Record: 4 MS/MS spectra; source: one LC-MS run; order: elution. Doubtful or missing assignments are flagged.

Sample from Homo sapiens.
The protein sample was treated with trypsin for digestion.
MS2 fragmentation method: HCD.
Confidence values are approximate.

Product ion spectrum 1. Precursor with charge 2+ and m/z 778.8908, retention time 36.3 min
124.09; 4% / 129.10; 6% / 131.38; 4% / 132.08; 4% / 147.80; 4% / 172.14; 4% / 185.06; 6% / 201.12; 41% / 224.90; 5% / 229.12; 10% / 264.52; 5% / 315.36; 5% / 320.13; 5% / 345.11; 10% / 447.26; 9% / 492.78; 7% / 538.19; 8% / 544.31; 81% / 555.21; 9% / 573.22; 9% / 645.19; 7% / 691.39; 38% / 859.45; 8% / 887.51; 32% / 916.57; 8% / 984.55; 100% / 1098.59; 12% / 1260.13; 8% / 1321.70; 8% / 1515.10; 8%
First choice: DINDNPPVFPATQK as its M+1 isotope 0.60 / DIN[+0.9840]DNPPVFPATQK 0.20 / DINDN[+0.9840]PPVFPATQK 0.05
Matched peaks for the first candidate:
ion	m/z
y1-18	129.10
a2	201.12
b2	229.12
y4	447.26
y9^2+	492.78
y5	544.31
b5-17	555.21
y6	691.39
y8	887.51
y9	984.55
y10	1098.59

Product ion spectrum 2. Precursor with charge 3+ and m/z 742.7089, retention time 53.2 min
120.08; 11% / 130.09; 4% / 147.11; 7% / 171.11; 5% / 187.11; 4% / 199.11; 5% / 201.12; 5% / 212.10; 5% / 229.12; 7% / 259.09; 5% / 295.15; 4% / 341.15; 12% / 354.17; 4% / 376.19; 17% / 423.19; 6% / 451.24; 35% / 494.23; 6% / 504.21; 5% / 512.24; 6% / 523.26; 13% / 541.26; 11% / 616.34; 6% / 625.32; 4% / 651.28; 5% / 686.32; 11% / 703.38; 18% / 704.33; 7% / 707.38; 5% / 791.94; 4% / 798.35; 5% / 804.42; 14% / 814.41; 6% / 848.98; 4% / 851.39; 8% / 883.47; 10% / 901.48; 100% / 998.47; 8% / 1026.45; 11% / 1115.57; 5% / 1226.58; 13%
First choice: LSPNEYFFLDVPTSNQQVK 0.99
Matched peaks:
ion	m/z
immonium F	120.08
y1-17	130.09
y1	147.11
internal PT-28	171.11
internal PT	199.11
b2	201.12
internal PN	212.10
internal LD	229.12
internal FF	295.15
internal PNE	341.15
internal FLD	376.19
y8^2+	451.24
internal PNEY	504.21
b5-18	523.26
b5	541.26
y5	616.34
internal PNEYF	651.28
b6-18	686.32
y6	703.38
b6	704.33
internal PNEYFF	798.35
y7	804.42
b7	851.39
y8-18	883.47
y8	901.48
b8	998.47
y10	1115.57
b10	1226.58

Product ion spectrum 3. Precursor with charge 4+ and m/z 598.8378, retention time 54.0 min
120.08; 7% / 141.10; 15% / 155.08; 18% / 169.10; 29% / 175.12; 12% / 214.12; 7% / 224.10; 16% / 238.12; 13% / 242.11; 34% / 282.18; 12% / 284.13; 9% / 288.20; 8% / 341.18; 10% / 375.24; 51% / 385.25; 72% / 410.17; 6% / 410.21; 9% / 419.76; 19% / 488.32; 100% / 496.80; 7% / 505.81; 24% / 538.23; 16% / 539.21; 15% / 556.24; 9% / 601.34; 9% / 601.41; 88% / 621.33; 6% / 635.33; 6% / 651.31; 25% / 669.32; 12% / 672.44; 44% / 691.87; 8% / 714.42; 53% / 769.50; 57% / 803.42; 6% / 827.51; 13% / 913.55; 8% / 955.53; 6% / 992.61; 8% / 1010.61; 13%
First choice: QSGPGELPDKFIIPGSPAIISIR 0.99
Matched peaks:
ion	m/z
immonium F	120.08
internal PA-28	141.10
internal GP	155.08
internal PA	169.10
y1	175.12
internal SGP-18	224.10
internal SGP	242.11
internal PAI	282.18
internal PGE	284.13
y2	288.20
internal PDK	341.18
y3	375.24
y7^2+	385.25
b5-17	410.17
internal PGSPA	410.21
y8-18^2+	419.76
y4	488.32
y10-18^2+	496.80
y10^2+	505.81
b6-18	538.23
b6-17	539.21
b6	556.24
internal PDKFI	601.34
y5	601.41
b12^2+	635.33
b7-18	651.31
b7	669.32
y6	672.44
b13^2+	691.87
internal PDKFII	714.42
y7	769.50
b16-18^2+	803.42
y9	913.55
y10	1010.61

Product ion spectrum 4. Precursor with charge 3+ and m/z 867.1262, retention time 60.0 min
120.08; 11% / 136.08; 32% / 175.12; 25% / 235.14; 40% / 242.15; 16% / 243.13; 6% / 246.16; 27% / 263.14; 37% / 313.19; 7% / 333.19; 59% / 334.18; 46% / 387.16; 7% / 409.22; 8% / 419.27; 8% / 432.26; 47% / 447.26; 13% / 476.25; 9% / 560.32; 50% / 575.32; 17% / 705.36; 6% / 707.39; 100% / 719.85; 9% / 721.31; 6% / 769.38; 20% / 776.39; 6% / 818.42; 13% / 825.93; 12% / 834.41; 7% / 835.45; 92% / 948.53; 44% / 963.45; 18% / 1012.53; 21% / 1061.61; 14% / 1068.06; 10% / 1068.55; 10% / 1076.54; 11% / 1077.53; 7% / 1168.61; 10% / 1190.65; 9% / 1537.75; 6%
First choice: VYALQPLDHEELELLQFQVSAR as its M+1 isotope 0.90
Matched peaks:
ion	m/z
immonium F	120.08
immonium Y	136.08
y1	175.12
a2	235.14
internal LQ	242.15
internal EL	243.13
y2	246.16
b2	263.14
internal ALQ	313.19
y3	333.19
b3	334.18
y7-18^2+	409.22
a4	419.27
y4	432.26
b4	447.26
internal YALQ	476.25
y5	560.32
b5	575.32
y6	707.39
b13^2+	769.38
y7-17	818.42
b14^2+	825.93
y7	835.45
y8	948.53
y17^2+	1012.53
y9	1061.61
y20^2+	1168.61
y10	1190.65
b13	1537.75